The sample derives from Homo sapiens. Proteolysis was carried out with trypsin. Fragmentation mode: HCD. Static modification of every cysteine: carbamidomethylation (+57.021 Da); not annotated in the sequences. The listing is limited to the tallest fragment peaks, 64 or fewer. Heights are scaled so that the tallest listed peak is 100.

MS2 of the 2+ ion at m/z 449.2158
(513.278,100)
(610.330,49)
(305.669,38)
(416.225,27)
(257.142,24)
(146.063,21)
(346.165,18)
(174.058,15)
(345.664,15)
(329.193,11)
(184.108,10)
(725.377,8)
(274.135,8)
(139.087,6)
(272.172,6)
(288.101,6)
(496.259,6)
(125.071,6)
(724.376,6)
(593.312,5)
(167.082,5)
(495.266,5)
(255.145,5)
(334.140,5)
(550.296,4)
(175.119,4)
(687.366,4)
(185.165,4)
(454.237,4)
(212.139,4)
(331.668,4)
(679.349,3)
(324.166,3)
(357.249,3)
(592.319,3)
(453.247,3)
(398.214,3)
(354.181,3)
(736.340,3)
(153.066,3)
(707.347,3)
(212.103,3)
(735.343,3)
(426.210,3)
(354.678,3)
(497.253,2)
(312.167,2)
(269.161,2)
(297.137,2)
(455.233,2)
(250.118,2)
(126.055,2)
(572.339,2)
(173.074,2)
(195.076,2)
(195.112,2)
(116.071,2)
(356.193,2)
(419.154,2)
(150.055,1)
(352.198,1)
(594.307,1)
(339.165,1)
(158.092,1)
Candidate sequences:
#1 [Acetyl]-MNPPSGPR - 99%
Mods: acetylation on the N-terminus
Chemical formula: C37H60N12O12S
Theoretical neutral mass: 896.4174 Da
Bond coverage: 7 of 7
Protein match: Melanopsin (OPN4, Q9UHM6)
Residues: 1-8
Neutral mass: 896.417 Da
Order not fixed by the main ion series: none
Fragment annotation: y1 (175.12) | y2 (272.17) | y3 (329.19) | y4 (416.23) | y5 (513.28) | y5++ (257.14) | y6 (610.33) | y6++ (305.67) | y7 (724.38) | b1 (174.06) | b2 (288.10) | y1-NH3 (158.09) | y2-NH3 (255.15) | y3-NH3 (312.17) | y4-H2O (398.21) | y5-H2O (495.27) | y6-H2O (592.32) | y7-NH3 (707.35) | y7-NH3++ (354.18) | a1 (146.06) | int(NP-CO) (184.11) | int(PP) (195.11) | int(NP) (212.10) | int(PPSG) (339.17)